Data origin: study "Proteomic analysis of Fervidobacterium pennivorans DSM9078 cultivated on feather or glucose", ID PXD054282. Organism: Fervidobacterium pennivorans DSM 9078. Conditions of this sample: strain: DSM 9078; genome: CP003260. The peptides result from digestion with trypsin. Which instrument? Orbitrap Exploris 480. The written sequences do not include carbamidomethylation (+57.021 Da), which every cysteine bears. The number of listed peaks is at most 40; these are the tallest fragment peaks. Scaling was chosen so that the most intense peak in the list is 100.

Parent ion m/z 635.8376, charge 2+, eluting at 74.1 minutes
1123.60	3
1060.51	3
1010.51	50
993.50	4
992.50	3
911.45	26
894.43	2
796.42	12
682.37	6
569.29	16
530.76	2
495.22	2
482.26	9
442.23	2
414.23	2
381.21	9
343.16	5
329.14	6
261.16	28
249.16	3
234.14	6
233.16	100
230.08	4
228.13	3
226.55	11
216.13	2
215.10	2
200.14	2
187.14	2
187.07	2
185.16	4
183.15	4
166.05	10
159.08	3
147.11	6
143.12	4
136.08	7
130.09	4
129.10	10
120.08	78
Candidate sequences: {"FIVDNLSTFSK": 0.99}
Modifications: none | Formula: C59H91N13O18 | Precursor mass error: +0.1 ppm | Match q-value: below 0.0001 | Neutral mass: 1269.661 Da | Residues the ladder does not order: none
Identified fragments:
mz,ion
120.08,F immonium
129.10,y1-H2O
130.09,y1-NH3
147.11,y1
200.14,internal-NL-CO
215.10,internal-VD
216.13,y2-H2O
228.13,internal-NL
230.08,internal-DN
233.16,a2
234.14,y2
261.16,b2
329.14,internal-VDN
343.16,internal-DNL
381.21,y3
442.23,internal-IVDN
482.26,y4
569.29,y5
682.37,y6
796.42,y7
894.43,y8-NH3
911.45,y8
992.50,y9-H2O
993.50,y9-NH3
1010.51,y9
1123.60,y10